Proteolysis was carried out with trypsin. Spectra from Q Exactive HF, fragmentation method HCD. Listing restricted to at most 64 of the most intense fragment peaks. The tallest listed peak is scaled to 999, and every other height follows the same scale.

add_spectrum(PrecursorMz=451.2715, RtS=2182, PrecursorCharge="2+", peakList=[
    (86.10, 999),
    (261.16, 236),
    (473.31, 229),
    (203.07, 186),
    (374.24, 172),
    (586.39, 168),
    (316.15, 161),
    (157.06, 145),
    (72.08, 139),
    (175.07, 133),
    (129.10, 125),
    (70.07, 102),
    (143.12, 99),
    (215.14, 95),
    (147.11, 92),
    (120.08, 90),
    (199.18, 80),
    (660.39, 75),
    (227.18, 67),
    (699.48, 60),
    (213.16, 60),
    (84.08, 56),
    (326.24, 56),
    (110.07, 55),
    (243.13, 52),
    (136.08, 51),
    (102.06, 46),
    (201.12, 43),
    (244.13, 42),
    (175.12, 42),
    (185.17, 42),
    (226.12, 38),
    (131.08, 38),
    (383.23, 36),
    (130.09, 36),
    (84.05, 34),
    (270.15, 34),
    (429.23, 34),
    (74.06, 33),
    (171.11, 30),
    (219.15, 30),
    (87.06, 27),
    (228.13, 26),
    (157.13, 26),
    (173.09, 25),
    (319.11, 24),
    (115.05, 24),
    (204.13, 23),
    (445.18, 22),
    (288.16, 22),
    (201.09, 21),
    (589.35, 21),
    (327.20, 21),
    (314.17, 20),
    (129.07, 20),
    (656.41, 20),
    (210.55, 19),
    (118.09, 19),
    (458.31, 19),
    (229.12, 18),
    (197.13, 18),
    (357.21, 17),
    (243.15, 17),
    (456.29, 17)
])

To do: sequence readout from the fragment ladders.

Converting the precursor at m/z 451.2715 (2+) to neutral mass gives 900.528 Da.

y series, reading in from the C-terminus, initial value water plus a proton (19.018):
y1 147.11: +128.09 = K
y2 261.16: +114.05 = N
y3 374.24: +113.08 = L/I
y4 473.31: +99.07 = V
y5 586.39: +113.08 = L/I
y6 699.48: +113.09 = L/I
Between the last y ion and the whole peptide (MH+): 202.06 = a gap that may be D + S (this step gives no order)

b series read N-terminus first; origin at a proton (1.007):
b2 203.07: +202.06 = a gap that may be A + M, or D + S (this step gives no order)
b3 316.15: +113.08 = L/I
b4 429.23: +113.08 = L/I

Together the steps give [202.06]LLVLNK, with each open stretch written as its mass. L is written for L/I.

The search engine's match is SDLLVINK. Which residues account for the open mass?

- SD: calculated 202.059, observed 202.06
Total: 900.528 Da calculated, 900.528 Da from the precursor.

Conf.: 0.99
Annotation:
72.08	V immonium
84.08	K-NH3 immonium
86.10	L/I immonium
87.06	N immonium
129.10	y1-H2O
130.09	y1-NH3
147.11	y1
175.07	a2
185.17	int(LV-CO)
199.18	int(LL-CO)
201.12	int(DL-CO)
203.07	b2
213.16	int(LV)
227.18	int(LL)
228.13	int(IN)
229.12	int(DL)
243.15	y2-H2O
244.13	y2-NH3
261.16	y2
288.16	a3
316.15	b3
326.24	int(LLV)
327.20	int(VIN)
357.21	y3-NH3
374.24	y3
429.23	b4
473.31	y4
586.39	y5
699.48	y6